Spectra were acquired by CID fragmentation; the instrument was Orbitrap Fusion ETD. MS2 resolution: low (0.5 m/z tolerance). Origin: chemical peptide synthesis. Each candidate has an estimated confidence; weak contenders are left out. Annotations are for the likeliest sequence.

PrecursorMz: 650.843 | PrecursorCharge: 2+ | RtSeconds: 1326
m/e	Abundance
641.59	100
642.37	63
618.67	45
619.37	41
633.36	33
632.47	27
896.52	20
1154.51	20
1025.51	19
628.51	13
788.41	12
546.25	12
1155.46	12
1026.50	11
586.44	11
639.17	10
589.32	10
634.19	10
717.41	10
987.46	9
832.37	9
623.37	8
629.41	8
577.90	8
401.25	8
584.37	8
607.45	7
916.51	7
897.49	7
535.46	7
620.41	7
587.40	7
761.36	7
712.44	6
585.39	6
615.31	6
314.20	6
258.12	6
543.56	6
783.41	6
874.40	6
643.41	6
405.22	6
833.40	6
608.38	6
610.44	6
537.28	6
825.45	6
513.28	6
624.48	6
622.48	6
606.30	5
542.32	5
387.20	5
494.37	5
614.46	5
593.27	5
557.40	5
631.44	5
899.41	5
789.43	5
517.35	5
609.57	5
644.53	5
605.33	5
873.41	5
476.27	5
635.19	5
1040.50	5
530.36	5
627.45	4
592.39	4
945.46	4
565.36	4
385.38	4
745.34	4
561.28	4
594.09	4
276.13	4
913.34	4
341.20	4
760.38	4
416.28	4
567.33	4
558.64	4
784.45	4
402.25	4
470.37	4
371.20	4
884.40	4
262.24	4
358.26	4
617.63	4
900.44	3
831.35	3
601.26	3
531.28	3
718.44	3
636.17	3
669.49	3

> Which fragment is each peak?
y2 276.13, y3 405.22, y4 476.27, y5 589.32, y6 717.41, y7 788.41, y8 916.51, y9 987.46, b3 314.20, b5 513.28, b6 584.37, b7 712.44, b8 825.45, b9 896.52, b10 1025.51, b11 1154.51, y2-18 258.12, y8-17 899.41, b6-17 567.33, prec-18^2 641.59, y6 13C 718.44, y7 13C 789.43, b9 13C 897.49, y8-17 13C 900.44, b10 13C 1026.50, b11 13C 1155.46

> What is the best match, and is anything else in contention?
IAEAQAKLAEEQ, probability 0.99

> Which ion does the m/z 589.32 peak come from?
The m/z 589.32 peak is y5, meaning the last 5 residues (LAEEQ), charge 1+.

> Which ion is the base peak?
Peak m/z 641.59 -> prec-18^2: the whole peptide after loss of water.

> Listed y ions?
y2, y3, y4, y5, y6, y7, y8 and y9.

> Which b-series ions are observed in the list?
b3, b5, b6, b7, b8, b9, b10 and b11.